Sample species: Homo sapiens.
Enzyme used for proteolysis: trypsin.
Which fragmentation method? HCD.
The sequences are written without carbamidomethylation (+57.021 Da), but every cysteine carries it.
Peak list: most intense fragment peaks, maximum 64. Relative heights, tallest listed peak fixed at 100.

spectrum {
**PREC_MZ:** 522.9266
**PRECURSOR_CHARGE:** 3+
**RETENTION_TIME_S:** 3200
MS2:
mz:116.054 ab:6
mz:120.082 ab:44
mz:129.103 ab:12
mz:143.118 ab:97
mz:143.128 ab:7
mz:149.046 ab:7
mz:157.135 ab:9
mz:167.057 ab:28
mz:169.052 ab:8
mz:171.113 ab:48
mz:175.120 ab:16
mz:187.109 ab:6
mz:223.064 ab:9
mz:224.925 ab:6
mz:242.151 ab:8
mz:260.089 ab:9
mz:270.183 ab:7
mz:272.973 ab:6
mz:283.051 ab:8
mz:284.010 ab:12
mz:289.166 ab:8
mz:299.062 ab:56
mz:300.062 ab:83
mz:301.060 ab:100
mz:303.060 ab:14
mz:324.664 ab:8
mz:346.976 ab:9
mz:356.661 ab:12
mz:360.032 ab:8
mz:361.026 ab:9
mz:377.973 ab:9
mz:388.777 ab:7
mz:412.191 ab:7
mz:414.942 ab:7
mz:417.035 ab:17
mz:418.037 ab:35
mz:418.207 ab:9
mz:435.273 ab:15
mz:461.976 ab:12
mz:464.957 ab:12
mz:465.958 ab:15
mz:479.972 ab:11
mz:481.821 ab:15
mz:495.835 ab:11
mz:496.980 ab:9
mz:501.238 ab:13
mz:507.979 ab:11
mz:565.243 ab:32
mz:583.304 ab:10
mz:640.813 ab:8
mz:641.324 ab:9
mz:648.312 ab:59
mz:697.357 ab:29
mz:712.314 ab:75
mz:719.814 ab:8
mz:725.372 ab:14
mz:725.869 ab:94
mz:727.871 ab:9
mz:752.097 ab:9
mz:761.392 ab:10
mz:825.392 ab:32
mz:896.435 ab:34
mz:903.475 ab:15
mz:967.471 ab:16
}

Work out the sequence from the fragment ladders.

The precursor ion at m/z 522.9266 carries charge 3+, so its neutral mass is 1565.758 Da.

y ions, from the C-terminus, starting at water plus a proton (19.018):
y1 175.120: +156.102 = R
y2 289.166: +114.046 = N
y3 418.207: +129.041 = E
y4 565.243: +147.036 = M(+15.99)
y5 712.314: +147.071 = F
y6 825.392: +113.078 = L/I
y7 896.435: +71.043 = A
y8 967.471: +71.036 = A
Whole peptide (MH+) minus the last y ion: 599.29 = an unread stretch

Here is the b series, read from the N-terminus and starting from a proton (1.007):
b2 171.113: +170.106 = maybe A + V, or G + L/I; order not shown
b3 242.151: +71.038 = A
b? 501.238: +259.087 = maybe C(+57.02) + V, or M + Q; order not shown

Across the two ladders, b 501.238 to the complement of y 967.471: 99.06 = V

Putting the steps together: {170.106}A{259.087}VAALFM(ox)ENR. This is not a full sequence. Mass does not tell L from I, so L stands for either.

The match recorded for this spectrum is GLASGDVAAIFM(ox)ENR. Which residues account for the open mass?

GL accounts for the 170.106 gap (calc. 170.106).
SGD accounts for the 259.087 gap (calc. 259.080).
Peptide mass: 1565.751 Da (calculated).

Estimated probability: 99%
Peak labels:
- a2, 143.118
- y5, 712.314
- y5-CH4SO, 648.312
- b2, 171.113
- immonium F, 120.082
- y7, 896.435
- y6, 825.392
- y4, 565.243
- y8, 967.471
- y1, 175.120
- y8-CH4SO, 903.475
- b6, 501.238
- y5++, 356.661
- y3, 418.207
- internal SGD, 260.089
- b3, 242.151
- y2, 289.166